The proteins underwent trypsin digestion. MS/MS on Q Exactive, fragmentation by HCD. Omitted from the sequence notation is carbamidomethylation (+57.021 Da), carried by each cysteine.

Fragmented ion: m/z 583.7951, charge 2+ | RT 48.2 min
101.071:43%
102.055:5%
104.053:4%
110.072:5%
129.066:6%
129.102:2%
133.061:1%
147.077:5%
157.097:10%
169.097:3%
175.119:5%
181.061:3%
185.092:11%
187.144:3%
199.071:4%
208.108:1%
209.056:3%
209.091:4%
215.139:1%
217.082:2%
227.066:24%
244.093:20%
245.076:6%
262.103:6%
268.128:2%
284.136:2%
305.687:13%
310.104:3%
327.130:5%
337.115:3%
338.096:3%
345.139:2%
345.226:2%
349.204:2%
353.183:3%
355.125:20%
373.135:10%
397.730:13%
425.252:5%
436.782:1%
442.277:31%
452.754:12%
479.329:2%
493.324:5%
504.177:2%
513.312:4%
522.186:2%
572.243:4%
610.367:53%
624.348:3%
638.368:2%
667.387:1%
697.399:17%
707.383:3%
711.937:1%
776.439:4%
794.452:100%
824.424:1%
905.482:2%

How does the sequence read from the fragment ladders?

The precursor appears at m/z 583.7951 with charge 2+; its neutral mass is 1165.576 Da.

For the y series, read from the C-terminus and start from water plus a proton (19.018):
y1 175.119: +156.101 = R
y3 345.226: +170.107 = a gap that could be A + V, or G + L/I
y4 442.277: +97.051 = P
y5 513.312: +71.035 = A
y6 610.367: +97.055 = P
y7 697.399: +87.032 = S
y8 794.452: +97.053 = P
Intact peptide (MH+) less the final y ion: 372.13 = an unread stretch

Beginning at a proton (1.007), read the b ions from the N-terminus:
b2 245.076: +244.069 = a gap that could be D + E, or M(+15.99) + P
b3 373.135: +128.059 = Q

Result: [244.069]QPSPAP[170.107]R, incomplete where a mass is shown.

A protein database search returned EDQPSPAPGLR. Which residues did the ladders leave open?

Gap 244.069 -> ED (244.070)
Gap 170.107 -> GL (170.106)
The peptide's calculated mass is 1165.573 Da.

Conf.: 99%
Fragment assignments:
- 175.119: y1+
- 345.226: y3+
- 442.277: y4+
- 513.312: y5+
- 610.367: y6+
- 305.687: y6++
- 697.399: y7+
- 349.204: y7++
- 794.452: y8+
- 397.730: y8++
- 245.076: b2+
- 373.135: b3+
- 425.252: y4-NH3+
- 776.439: y8-H2O+
- 905.482: y9-NH3+
- 452.754: y9-H2O++
- 227.066: b2-H2O+
- 355.125: b3-H2O+
- 102.055: a1+
- 217.082: a2+
- 345.139: a3+
- 157.097: int(PS-CO)
- 169.097: int(PA)
- 185.092: int(PS)
- 244.093: int(DQ)
- 353.183: int(PSPA)
- 101.071: immonium Q